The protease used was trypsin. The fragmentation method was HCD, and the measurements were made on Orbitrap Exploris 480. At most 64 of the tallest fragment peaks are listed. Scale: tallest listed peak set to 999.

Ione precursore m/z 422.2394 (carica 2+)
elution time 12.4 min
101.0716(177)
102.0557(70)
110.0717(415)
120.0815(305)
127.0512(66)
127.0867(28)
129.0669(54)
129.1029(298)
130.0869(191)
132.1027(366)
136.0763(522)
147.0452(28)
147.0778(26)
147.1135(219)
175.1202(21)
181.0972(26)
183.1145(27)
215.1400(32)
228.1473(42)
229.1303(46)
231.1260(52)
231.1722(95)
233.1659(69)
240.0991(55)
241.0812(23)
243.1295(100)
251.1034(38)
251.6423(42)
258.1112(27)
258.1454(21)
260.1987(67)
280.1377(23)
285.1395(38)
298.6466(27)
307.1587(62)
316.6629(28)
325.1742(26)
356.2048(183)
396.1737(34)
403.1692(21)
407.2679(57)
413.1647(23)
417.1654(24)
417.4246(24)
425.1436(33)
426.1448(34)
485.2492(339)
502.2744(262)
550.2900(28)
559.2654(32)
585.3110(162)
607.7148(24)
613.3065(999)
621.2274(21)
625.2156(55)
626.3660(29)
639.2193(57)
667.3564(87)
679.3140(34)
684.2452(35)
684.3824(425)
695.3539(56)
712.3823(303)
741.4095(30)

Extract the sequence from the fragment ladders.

Converting the precursor at m/z 422.2394 (2+) to neutral mass gives 842.464 Da.

The b series goes from the N-terminus, and its starting value is a proton (1.007):
b2 228.1473: +227.1400 = a gap that could be A + R, or L/I + N, or Q + V
b3 356.2048: +128.0575 = Q
b4 485.2492: +129.0444 = E
b5 613.3065: +128.0573 = Q
b6 712.3823: +99.0758 = V
What is left from the last b ion to MH+ less water: 113.08 = L/I

Combined: <gap 227.1400>QEQVL. These steps give only the mass of each gap. Each L may be isoleucine.

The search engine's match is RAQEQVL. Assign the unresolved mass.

227.1400 = RA (calculated 227.138)
Its calculated mass is 842.461 Da, and the precursor gives 842.464.

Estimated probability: 0.95
Fragment matches: y1 132.1027, y2 231.1722, b2 228.1473, b3 356.2048, b4 485.2492, b4^2 243.1295, b5 613.3065, b5^2 307.1587, b6 712.3823, b5-NH3^2 298.6466, b6-NH3 695.3539, a5 585.3110, a6 684.3824, immonium Q 101.0716, immonium E 102.0557